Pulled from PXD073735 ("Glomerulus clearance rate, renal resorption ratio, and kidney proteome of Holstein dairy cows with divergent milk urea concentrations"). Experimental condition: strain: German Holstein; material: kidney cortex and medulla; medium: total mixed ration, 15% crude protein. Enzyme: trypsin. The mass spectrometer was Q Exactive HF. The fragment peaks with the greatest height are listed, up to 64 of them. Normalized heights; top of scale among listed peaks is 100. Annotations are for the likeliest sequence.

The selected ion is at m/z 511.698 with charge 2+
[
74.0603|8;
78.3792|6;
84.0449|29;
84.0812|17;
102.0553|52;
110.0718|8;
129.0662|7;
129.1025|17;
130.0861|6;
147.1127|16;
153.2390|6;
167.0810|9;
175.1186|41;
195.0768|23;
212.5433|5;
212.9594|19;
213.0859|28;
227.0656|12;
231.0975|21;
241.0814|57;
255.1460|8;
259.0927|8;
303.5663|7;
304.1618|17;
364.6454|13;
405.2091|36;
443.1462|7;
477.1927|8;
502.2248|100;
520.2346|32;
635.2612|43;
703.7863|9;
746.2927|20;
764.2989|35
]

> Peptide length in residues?
Residue count: 8.

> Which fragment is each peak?
175.1186 is y1 +R, 304.1618 is y2 +E, 405.2091 is y3 +T, 520.2346 is y4 +D, 635.2612 is y5 +D, 764.2989 is y6 +E, 259.0927 is b2 +EE, 502.2248 is y4-H2O, 746.2927 is y6-H2O, 241.0814 is b2-H2O, 102.0553 is a1, 231.0975 is a2, 74.0603 is immonium T, 84.0449 is immonium E-H2O

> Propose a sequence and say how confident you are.
EEEDDTER
Certainty: 0.99

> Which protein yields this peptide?
Protein canopy homolog 4 (CNPY4, Q3SWX1), residues 25 to 32.